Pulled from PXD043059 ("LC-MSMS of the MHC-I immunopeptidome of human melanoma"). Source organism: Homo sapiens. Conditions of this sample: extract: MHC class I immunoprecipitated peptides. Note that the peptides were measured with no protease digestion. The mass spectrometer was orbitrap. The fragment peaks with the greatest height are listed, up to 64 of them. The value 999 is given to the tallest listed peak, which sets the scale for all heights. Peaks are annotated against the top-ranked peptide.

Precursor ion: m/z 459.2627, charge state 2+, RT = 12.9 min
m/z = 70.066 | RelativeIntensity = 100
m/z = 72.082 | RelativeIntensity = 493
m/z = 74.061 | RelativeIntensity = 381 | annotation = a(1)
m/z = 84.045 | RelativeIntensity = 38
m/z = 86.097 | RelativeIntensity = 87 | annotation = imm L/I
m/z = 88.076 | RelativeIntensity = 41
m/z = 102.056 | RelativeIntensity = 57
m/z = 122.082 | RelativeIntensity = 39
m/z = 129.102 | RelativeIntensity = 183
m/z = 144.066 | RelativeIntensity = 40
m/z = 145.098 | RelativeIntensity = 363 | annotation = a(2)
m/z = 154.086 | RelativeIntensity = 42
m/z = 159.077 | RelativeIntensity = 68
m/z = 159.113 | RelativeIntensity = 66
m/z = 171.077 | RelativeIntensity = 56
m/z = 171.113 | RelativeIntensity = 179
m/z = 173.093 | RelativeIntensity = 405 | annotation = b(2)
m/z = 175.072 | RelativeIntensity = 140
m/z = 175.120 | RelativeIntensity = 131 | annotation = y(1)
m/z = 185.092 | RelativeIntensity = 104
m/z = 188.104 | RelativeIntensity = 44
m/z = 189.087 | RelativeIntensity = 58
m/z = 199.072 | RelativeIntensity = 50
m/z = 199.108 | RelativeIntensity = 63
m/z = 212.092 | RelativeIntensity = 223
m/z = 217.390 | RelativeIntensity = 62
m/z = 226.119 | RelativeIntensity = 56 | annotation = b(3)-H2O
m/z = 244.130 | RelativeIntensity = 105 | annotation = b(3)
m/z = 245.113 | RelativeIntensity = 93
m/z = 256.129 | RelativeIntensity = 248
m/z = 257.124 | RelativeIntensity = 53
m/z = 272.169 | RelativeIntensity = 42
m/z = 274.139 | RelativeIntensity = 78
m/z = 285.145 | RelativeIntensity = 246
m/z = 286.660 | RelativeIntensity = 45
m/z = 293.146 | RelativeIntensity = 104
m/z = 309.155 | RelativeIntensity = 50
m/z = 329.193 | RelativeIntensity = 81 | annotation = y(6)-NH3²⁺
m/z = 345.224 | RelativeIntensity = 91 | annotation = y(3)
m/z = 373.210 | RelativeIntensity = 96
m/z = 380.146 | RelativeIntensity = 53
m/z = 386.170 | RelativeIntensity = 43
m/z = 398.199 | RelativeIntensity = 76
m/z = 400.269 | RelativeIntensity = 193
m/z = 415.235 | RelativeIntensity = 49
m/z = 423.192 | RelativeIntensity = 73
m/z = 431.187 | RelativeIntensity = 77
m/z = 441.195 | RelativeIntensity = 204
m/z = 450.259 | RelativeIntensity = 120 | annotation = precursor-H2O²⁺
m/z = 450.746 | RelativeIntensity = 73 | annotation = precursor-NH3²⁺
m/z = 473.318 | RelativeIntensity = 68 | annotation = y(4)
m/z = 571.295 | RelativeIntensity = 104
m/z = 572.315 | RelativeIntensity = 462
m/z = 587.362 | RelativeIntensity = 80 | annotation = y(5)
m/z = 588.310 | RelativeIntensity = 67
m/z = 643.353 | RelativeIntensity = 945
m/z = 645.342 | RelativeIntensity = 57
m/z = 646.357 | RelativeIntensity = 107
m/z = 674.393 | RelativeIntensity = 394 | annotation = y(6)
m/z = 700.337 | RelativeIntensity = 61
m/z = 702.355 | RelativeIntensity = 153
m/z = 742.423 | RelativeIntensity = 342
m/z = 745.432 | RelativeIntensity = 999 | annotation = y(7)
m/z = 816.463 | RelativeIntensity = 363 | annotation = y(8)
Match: TAASNKGLR
Est. probability: 0.99
Other candidates: none
PTMs: none
Molecular formula: C37H68N14O13
Monoisotopic mass: 916.5090 Da
Precursor error: +2.0 ppm
Explained intensity: 38%
Cleavages seen: 7 of 8
Organism: Homo sapiens